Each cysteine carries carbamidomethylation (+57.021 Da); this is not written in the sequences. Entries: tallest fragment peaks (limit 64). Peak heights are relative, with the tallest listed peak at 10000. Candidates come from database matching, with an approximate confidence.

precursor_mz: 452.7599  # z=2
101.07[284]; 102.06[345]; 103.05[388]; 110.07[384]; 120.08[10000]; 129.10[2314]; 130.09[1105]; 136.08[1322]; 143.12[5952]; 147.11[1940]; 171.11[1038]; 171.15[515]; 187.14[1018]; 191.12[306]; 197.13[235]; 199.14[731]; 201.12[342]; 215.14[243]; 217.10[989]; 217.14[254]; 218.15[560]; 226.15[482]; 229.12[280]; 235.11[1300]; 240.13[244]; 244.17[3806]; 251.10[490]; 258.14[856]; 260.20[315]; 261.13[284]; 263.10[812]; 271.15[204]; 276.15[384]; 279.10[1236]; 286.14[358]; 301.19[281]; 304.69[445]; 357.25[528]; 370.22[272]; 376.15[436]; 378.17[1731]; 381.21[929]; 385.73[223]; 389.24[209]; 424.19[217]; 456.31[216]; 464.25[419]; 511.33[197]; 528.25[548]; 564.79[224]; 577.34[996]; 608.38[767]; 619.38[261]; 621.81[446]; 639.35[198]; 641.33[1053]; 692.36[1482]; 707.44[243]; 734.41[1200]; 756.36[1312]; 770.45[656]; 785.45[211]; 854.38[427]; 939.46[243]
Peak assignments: 129.10 -> y1-H2O, 130.09 -> y1-NH3, 136.08 -> imm(Y), 143.12 -> a2, 147.11 -> y1, 171.11 -> b2, 226.15 -> y2-H2O, 244.17 -> y2, 258.14 -> a3, 286.14 -> b3, 357.25 -> y3, 378.17 -> int(DYV), 456.31 -> y4, 619.38 -> y5, 734.41 -> y6
Sequence: GIDYVIPK
Reliability: high
Mods: none | Intensity explained: 40% | Cleavages seen: 6 of 7 | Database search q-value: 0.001 | From protein: Matrin-3 (MATR3, P43243) | Position in protein: 791-798 | Measured neutral mass: 903.505 Da | Termini: one end was not made by the enzyme | Stretches of unproven order: G1-I2

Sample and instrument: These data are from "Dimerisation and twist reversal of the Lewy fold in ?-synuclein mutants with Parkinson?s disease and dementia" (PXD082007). Sample species: Homo sapiens. Experimental condition: material: brain; extract: sarkosyl-insoluble fraction; method: label-free LC-MS/MS, Q Exactive Plus. Digested with trypsin. Peptides were fragmented with HCD.